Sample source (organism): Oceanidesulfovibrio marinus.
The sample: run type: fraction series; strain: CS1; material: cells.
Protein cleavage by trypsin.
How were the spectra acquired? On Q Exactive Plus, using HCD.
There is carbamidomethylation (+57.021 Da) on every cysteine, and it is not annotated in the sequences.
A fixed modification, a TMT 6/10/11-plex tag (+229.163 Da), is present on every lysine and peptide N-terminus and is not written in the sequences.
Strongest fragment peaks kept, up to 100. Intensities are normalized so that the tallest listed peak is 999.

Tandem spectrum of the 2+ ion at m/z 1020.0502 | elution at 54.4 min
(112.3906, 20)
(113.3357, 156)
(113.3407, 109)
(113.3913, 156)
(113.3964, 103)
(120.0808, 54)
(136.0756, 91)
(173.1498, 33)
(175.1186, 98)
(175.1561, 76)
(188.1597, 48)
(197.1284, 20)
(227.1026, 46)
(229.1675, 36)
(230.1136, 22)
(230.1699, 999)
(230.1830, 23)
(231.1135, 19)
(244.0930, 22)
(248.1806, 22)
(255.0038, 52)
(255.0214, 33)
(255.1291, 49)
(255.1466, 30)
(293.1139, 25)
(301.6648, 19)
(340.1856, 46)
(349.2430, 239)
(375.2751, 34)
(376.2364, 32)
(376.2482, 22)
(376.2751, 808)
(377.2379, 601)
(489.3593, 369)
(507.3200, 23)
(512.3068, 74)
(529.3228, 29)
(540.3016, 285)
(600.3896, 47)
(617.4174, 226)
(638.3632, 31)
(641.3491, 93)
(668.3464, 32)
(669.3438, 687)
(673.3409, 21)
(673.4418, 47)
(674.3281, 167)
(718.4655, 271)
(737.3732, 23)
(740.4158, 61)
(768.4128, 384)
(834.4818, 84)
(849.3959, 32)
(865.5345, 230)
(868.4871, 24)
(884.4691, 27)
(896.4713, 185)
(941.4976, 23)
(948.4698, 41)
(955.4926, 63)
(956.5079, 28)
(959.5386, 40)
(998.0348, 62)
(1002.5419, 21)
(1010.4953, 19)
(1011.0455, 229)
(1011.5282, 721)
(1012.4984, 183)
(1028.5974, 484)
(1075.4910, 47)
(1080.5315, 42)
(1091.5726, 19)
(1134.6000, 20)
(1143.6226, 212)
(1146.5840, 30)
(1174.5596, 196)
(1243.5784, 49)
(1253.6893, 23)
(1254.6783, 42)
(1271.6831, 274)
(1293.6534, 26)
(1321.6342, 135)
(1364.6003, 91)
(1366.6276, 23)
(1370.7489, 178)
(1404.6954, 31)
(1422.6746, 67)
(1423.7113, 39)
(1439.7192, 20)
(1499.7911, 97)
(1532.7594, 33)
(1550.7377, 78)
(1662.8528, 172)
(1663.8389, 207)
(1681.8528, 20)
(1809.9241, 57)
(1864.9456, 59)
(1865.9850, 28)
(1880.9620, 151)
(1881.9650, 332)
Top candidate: FYEVQDYFTQLK 0.99
Modifications: only the fixed ones; Formula: C92[13C]8H145N17[15N]2O26; Calculated mass: 2038.0817 Da; Bonds covered: 11 of 11; From protein: C4-dicarboxylate ABC transporter substrate-binding protein (DQK91_04470, A0A6P1ZK02); Residues: 226-237; Organism: Oceanidesulfovibrio marinus; Order not fixed by the main ion series: none
Marked peaks: 120.0808 (immonium F), 136.0756 (immonium Y), 230.1136 (internal TQ), 230.1699 (tag ion), 244.0930 (internal QD), 293.1139 (internal YE), 349.2430 (a1+), 376.2751 (y1+), 377.2379 (b1+), 489.3593 (y2+), 512.3068 (a2+), 540.3016 (b2+), 600.3896 (y3-NH3+), 617.4174 (y3+), 641.3491 (a3+), 669.3438 (b3+), 718.4655 (y4+), 740.4158 (a4+), 768.4128 (b4+), 865.5345 (y5+), 896.4713 (b5+), 1011.0455 (prec-H2O++), 1011.5282 (prec-NH3++), 1028.5974 (y6+), 1143.6226 (y7+), 1174.5596 (b7+), 1271.6831 (y8+), 1321.6342 (b8+), 1370.7489 (y9+), 1422.6746 (b9+), 1499.7911 (y10+), 1550.7377 (b10+), 1662.8528 (y11+)